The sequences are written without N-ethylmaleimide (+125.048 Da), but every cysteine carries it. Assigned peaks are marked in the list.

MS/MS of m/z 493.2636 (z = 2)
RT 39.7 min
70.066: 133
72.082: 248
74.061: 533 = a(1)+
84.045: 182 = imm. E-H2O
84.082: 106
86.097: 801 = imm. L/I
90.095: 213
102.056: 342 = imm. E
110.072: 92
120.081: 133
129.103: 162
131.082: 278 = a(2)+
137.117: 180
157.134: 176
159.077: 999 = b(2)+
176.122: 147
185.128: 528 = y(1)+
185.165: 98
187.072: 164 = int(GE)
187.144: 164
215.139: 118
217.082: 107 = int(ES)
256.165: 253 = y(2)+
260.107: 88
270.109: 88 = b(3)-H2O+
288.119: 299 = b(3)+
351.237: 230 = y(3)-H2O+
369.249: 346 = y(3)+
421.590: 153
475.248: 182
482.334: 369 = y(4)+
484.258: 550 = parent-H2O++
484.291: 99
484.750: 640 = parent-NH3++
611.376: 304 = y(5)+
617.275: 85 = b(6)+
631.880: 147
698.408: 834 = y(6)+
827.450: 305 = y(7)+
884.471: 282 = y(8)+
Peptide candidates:
#1 TGESEILAR[Label:13C(6)15N(4)]	confident
Theoretical neutral mass: 984.5115 Da
Share of listed intensity explained: 76%
Backbone bonds with an ion: 8 of 8
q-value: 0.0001
Source protein: LD21269p (Dmel\CG7182, Q9VSI1)
Taxon: Drosophila melanogaster
Residues whose order the peaks leave open: none

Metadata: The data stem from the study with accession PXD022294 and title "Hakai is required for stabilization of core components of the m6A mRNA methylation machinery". The origin of the sample is Drosophila melanogaster. Recorded for this sample: strain: S2R+; material: cells; silac mix: Hakai knockdown (heavy) vs lacZ control knockdown (light), forward. Protein cleavage by trypsin. Fragmentation: HCD; instrument: Q Exactive Plus.